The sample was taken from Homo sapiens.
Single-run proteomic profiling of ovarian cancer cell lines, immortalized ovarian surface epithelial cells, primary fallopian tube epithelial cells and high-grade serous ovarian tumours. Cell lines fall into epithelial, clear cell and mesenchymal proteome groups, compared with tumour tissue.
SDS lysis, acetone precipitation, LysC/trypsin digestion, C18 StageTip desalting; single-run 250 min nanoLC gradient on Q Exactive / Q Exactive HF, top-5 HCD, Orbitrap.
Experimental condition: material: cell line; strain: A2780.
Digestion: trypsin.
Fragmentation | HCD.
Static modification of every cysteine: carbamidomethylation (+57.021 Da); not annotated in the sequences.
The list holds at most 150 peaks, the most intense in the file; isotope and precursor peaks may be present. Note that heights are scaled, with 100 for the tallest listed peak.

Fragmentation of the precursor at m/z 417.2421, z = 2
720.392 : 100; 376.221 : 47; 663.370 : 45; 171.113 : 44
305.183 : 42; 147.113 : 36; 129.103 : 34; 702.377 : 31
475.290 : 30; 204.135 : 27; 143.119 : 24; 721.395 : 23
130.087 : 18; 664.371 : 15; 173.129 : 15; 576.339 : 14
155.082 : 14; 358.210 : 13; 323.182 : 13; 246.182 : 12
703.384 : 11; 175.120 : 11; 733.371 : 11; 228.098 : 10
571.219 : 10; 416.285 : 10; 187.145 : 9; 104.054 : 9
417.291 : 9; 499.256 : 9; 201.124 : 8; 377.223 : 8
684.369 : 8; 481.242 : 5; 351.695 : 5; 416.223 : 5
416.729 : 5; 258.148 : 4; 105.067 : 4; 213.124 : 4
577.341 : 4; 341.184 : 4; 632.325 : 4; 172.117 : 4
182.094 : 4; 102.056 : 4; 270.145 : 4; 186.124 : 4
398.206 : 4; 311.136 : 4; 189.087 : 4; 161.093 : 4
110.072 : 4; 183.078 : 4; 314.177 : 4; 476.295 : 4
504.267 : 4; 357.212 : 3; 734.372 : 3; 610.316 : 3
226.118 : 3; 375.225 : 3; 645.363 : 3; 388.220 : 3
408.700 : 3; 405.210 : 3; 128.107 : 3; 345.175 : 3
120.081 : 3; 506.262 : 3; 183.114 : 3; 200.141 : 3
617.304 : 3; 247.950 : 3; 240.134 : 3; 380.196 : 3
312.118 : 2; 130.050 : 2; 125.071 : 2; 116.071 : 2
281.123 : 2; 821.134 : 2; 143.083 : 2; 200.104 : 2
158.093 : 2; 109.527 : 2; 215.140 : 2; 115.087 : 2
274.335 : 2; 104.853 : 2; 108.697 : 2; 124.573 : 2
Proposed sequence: LGSTVATGK (confidence 99%)
Calculated monoisotopic mass: 832.4654 Da | Backbone bonds with an ion: 8 of 8 | Source protein: U3 small nucleolar RNA-associated protein 4 homolog (UTP4, Q969X6) | Location: 360-368 | Organism: Homo sapiens | Order not shown by the fragments: none
Interpreted peaks: 147.113 -> y(1) +K | 204.135 -> y(2) +G | 305.183 -> y(3) +T | 376.221 -> y(4) +A | 475.290 -> y(5) +V | 576.339 -> y(6) +T | 663.370 -> y(7) +S | 720.392 -> y(8) +G | 171.113 -> b(2) +LG | 258.148 -> b(3) +S | 129.103 -> y(1)-H2O | 130.087 -> y(1)-NH3 | 186.124 -> y(2)-H2O | 358.210 -> y(4)-H2O | 645.363 -> y(7)-H2O | 323.182 -> y(7)-H2O²⁺ | 702.377 -> y(8)-H2O | 351.695 -> y(8)-H2O²⁺ | 240.134 -> b(3)-H2O | 341.184 -> b(4)-H2O | 143.119 -> a(2) | 161.093 -> internal-ST-CO | 173.129 -> internal-TV-CO | 183.114 -> internal-TV-H2O | 189.087 -> internal-ST | 201.124 -> internal-TV | 172.117 -> b(2)+i | 377.223 -> y(4)+i | 476.295 -> y(5)+i | 577.341 -> y(6)+i | 664.371 -> y(7)+i | 703.384 -> y(8)-H2O+i | 721.395 -> y(8)+i